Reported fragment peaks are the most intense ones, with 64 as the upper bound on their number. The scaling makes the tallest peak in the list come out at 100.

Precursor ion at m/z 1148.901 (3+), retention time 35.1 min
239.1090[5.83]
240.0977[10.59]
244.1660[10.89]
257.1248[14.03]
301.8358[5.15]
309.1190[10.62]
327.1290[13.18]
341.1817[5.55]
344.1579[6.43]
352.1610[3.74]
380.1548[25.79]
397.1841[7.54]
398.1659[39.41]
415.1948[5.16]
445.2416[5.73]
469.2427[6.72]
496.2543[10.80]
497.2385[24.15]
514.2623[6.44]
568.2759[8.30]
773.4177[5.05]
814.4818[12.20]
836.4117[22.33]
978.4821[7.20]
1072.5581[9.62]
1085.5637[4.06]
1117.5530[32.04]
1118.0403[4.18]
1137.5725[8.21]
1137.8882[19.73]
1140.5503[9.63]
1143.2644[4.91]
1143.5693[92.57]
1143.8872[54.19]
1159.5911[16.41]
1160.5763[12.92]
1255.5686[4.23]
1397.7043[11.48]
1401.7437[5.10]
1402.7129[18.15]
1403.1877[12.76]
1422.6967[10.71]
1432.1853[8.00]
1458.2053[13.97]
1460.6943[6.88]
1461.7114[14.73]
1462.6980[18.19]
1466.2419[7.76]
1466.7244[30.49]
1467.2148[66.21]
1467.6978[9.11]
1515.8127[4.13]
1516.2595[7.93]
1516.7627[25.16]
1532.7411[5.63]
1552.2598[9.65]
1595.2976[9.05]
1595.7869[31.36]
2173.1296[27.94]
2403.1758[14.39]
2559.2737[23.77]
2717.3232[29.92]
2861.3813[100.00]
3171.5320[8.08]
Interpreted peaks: y2 +PK at 244.1660; y4 +SN at 445.2416; y7 +NLT at 773.4177; y10 +GLE at 1072.5581; y11 +S at 1159.5911; y13 +NK at 1401.7437; b2 +QQ at 257.1248; b3 +S at 344.1579; b4 +A at 415.1948; b5 +V at 514.2623; y3-NH3 at 341.1817; y32-NH3 at 3171.5320; b2-NH3 at 240.0977; b3-NH3 at 327.1290; b4-H2O at 397.1841; b4-NH3 at 398.1659; b5-H2O at 496.2543; b5-NH3 at 497.2385; b6-NH3 at 568.2759; b14-H2O at 1255.5686
Peptide matches:
1) QQSAVAGSGTGVDDASNKEQINKSGLENLTSNPK (90%)
PTMs: none
Bonds covered: 10 of 33
Organism: Sordaria macrospora
Precursor neutral mass: 3443.681 Da

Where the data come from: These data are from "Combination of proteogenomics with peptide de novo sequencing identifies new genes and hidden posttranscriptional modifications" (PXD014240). The sample comes from Sordaria macrospora. Sample conditions: strain: R19027 (wild type); genotype: wild type; genome: PRJNA391581; material: mycelium; time: 7 days; medium: BMM liquid medium; method: trypsin digestion, pH 8. The proteins had been digested by trypsin.